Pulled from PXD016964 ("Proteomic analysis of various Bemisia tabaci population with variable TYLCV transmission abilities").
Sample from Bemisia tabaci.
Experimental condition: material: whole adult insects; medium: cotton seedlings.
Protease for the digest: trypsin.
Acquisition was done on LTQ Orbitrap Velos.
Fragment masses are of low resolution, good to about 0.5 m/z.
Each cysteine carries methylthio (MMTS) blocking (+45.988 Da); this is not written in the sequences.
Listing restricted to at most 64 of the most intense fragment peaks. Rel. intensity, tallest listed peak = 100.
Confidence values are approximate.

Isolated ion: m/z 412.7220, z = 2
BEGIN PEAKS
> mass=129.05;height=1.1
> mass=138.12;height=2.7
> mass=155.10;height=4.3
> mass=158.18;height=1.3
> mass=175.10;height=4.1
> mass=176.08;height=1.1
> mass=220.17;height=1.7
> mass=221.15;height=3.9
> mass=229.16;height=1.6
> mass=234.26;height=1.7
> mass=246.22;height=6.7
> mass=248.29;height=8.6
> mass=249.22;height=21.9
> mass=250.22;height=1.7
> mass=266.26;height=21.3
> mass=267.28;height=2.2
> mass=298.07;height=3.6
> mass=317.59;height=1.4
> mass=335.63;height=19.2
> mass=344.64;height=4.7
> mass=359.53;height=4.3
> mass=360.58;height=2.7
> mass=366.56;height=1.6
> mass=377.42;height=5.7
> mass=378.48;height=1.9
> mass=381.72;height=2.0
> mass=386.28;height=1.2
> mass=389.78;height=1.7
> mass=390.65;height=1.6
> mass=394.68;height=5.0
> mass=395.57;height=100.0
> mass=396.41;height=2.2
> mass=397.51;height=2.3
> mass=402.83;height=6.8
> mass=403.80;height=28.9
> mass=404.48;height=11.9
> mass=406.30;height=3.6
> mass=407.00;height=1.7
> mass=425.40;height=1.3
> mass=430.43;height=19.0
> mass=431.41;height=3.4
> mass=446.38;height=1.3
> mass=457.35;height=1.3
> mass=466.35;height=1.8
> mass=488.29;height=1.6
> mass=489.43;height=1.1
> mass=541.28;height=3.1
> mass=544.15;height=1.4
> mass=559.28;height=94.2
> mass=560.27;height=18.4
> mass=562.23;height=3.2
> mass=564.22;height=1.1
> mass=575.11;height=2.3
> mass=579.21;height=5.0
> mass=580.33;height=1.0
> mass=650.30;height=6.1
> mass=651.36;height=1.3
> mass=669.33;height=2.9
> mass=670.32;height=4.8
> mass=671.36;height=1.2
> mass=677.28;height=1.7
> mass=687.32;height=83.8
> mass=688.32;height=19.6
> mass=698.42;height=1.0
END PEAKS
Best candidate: HQEAIAR - 0.99
Modified residues: none; Calculated mass: 823.4300 Da; Protein match: ATP synthase F1 subunit epsilon (BEMITA_LOCUS4408, A0A9P0G008); Protein positions: 71-77; Neutral mass: 823.429 Da
Fragment ions: 559.28 is y5 | 687.32 is y6 | 403.80 is precursor-H2O^2+ | 249.22 is b2-NH3 | 266.26 is b2 | 688.32 is y6 isotope | 430.43 is y4 | 560.27 is y5 isotope | 248.29 is b2-H2O | 246.22 is y2 | 650.30 is b6 | 579.21 is b5 | 670.32 is y6-NH3 | 175.10 is y1 | 431.41 is y4 isotope | 562.23 is b5-NH3 | 541.28 is y5-H2O | 669.33 is y6-H2O | 651.36 is b6 isotope | 671.36 is y6-NH3 isotope | 580.33 is b5 isotope